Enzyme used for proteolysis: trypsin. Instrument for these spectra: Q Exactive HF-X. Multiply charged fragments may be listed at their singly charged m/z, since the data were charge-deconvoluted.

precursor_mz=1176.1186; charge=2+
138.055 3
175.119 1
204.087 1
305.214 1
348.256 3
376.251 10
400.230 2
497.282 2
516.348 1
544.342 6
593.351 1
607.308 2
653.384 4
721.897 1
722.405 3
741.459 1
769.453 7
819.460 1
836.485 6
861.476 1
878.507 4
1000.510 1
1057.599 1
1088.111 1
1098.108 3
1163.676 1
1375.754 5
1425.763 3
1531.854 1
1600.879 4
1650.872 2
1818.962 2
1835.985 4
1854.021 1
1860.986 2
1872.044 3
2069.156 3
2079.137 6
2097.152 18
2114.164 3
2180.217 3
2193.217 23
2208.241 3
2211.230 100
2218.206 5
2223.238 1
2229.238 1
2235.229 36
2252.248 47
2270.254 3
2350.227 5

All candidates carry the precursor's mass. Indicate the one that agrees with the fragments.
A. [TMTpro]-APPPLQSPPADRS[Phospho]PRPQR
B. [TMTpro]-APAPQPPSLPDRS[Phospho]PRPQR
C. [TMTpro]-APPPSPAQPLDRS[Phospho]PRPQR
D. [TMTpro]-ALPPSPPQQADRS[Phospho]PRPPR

Selected: B, [TMTpro]-APAPQPPSLPDRS[Phospho]PRPQR.

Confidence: 0.99
Assignments:
* 175.12 = y1
* 400.23 = y3
* 653.38 = y5
* 376.25 = b1
* 544.34 = b3
* 769.45 = b5
* 1163.68 = b9
* 1375.75 = b11
* 1531.85 = b12
* 722.41 = y6-H3PO4
* 878.51 = y7-H3PO4
* 1600.88 = b13-H3PO4
* 1854.02 = b15-H3PO4
* 2079.14 = b17-H3PO4
* 348.26 = a1
* 516.35 = a3
* 741.46 = a5
* 305.21 = cleaved tag